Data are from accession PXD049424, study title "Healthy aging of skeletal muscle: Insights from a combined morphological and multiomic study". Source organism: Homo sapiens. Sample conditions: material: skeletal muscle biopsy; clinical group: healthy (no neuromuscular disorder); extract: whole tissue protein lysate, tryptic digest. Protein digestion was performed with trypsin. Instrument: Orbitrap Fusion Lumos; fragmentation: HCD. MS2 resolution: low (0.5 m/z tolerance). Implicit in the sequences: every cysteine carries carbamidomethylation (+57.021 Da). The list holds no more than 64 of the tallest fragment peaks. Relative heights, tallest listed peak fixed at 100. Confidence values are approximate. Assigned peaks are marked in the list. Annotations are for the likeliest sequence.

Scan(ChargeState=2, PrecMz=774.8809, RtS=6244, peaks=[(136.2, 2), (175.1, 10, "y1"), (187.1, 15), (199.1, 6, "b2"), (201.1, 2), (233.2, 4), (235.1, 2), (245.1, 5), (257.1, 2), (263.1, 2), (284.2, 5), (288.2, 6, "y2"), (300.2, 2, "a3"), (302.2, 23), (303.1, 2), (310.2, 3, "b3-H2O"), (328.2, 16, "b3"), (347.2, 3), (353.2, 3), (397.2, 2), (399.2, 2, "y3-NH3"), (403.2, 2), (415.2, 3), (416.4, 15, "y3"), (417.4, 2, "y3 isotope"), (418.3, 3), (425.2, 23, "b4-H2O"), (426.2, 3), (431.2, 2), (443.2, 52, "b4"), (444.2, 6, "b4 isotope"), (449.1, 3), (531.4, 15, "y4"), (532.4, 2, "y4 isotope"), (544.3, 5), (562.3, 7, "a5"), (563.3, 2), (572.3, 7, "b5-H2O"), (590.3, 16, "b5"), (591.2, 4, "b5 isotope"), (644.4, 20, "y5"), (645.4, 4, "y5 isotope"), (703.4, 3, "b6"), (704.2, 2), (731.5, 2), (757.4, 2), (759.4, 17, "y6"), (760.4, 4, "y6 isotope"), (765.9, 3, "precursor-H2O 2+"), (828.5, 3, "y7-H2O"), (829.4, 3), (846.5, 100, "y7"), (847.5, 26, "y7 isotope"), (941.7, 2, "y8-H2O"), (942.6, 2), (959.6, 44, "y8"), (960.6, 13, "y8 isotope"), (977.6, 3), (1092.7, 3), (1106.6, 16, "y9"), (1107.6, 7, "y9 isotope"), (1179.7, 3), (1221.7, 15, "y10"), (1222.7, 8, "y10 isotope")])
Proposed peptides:
  (fo)-IGEDFISDLDQLR, high
Modified residues: formylation on the N-terminus
Elemental formula: C67H105N17O25
Bonds covered: 11 of 12
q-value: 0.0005
From protein: Glycogen phosphorylase, muscle form (PYGM, P11217)
Protein's organism: Homo sapiens
Order taken from the database: I1-G2